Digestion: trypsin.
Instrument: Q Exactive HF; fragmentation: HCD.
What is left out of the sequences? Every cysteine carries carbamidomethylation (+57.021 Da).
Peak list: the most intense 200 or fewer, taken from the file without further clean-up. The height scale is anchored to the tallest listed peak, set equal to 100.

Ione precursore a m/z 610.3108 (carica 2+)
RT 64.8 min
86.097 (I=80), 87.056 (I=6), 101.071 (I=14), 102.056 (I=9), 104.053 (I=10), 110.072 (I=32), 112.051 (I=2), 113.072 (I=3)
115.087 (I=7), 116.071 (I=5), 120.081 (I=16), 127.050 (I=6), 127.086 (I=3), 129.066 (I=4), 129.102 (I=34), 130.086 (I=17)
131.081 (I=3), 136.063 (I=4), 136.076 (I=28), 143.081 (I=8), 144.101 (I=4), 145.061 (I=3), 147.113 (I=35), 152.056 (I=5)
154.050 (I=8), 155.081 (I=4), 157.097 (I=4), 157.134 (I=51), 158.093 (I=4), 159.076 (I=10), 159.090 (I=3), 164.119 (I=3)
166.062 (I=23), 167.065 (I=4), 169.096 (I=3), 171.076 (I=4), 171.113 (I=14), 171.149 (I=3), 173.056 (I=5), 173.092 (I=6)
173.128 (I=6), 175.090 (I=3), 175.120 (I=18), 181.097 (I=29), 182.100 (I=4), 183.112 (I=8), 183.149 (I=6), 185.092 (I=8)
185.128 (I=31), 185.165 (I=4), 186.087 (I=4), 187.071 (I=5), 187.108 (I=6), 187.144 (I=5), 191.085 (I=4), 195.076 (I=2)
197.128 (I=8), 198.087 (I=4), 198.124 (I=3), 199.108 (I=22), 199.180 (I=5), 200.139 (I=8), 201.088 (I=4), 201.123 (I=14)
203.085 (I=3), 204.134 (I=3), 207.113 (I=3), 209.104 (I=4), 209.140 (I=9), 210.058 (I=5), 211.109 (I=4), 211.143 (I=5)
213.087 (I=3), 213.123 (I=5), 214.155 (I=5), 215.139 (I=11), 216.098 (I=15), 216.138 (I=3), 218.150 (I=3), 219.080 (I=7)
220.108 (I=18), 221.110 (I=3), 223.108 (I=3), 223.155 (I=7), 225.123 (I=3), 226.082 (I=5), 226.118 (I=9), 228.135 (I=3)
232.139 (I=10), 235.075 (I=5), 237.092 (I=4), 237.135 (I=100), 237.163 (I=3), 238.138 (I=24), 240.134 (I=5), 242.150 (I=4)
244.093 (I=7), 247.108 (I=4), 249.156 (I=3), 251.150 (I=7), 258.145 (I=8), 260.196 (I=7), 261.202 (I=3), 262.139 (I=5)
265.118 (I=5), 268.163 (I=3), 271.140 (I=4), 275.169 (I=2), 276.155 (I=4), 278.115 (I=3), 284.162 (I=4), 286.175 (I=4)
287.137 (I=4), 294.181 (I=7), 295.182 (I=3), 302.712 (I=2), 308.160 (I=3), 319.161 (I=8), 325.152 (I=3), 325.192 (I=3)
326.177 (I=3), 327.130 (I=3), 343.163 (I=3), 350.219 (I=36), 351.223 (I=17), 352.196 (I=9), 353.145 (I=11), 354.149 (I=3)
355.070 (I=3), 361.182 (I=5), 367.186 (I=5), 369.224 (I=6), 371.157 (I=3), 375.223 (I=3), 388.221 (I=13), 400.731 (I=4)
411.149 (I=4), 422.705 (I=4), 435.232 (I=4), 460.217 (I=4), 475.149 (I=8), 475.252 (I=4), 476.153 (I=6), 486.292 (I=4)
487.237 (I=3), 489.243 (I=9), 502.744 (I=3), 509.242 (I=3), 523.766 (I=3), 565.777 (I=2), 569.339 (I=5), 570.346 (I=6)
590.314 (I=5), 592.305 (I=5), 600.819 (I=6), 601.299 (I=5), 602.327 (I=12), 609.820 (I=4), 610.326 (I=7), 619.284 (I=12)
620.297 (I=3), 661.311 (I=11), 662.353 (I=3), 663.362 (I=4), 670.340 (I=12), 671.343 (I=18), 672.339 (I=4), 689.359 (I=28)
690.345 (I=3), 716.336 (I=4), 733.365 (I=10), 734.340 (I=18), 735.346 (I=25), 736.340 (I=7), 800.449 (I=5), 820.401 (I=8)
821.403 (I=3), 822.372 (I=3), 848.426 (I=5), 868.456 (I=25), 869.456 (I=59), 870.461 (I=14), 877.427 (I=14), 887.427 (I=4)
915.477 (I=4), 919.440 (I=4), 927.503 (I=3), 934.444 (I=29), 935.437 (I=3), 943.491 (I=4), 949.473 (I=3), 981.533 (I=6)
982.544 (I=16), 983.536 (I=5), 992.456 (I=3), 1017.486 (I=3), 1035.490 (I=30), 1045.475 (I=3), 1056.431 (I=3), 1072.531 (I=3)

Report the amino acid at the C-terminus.
It is arginine (R).

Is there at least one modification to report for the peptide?
No.

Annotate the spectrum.
* 175.120 = y1+
* 232.139 = y2+
* 361.182 = y3+
* 489.243 = y4+
* 602.327 = y5+
* 689.359 = y6+
* 820.401 = y7+
* 877.427 = y8+
* 934.444 = y9+
* 1035.490 = y10+
* 185.128 = b2+
* 286.175 = b3+
* 158.093 = y1-NH3+
* 671.343 = y6-H2O+
* 1017.486 = y10-H2O+
* 509.242 = y10-H2O++
* 268.163 = b3-H2O+
* 325.192 = b4-H2O+
* 157.134 = a2+
* 601.299 = precursor-H2O++
* 198.087 = TGG-H2O internal
* 216.098 = TGG internal
* 86.097 = immonium L/I
* 101.071 = immonium Q
* 102.056 = immonium E
* 104.053 = immonium M
* 821.403 = y7+ isotope

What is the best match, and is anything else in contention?
ALTGGMSLQEGR - almost certain

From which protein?
Proline dehydrogenase 1, mitochondrial (prdh-1, O45228, Caenorhabditis elegans), residues 275 to 286.

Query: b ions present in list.
b2 and b3.

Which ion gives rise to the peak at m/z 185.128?
Ion: b2+. m/z: 185.128. Corresponds to the first 2 residues (AL), charge 1+.